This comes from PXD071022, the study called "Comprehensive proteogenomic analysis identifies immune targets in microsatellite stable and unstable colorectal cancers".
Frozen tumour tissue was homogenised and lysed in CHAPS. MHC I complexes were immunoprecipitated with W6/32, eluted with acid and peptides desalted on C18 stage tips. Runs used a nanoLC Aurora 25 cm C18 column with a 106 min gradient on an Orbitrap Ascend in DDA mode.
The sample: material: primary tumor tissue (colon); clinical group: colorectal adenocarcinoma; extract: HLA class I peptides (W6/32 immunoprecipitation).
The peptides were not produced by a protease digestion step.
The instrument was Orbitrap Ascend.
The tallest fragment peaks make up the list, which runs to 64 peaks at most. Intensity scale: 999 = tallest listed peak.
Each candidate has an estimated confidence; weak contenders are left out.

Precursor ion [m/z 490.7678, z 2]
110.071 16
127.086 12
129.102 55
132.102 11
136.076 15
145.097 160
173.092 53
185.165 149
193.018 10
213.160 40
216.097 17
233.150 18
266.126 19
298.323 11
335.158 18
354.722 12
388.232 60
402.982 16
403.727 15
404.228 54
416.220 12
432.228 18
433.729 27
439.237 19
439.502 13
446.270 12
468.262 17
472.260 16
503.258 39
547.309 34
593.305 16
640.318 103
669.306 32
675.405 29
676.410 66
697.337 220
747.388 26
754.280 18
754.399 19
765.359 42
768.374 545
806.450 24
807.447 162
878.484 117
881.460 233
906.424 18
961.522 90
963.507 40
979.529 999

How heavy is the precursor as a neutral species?
979.521 Da [(m/z − 1.00728) × 2].

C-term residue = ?
V (valine).

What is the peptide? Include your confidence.
VLAGHDNRV (almost certain, 99%)

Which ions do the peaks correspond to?
110.071 = immonium H | 185.165 = a2 | 213.160 = b2 | 266.126 = int AGH | 388.232 = y3 | 432.228 = b8²⁺ | 503.258 = y4 | 593.305 = b6 | 640.318 = y5 | 697.337 = y6 | 768.374 = y7 | 881.460 = y8

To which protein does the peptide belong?
Guanine nucleotide-binding protein G(I)/G(S)/G(T) subunit beta-2 (GNB2, P62879), residues 307 to 315; it is shared, with other genes numbering 2.

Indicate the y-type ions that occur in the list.
y3, y4, y5, y6, y7 and y8.

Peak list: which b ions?
b2, b6 and b8.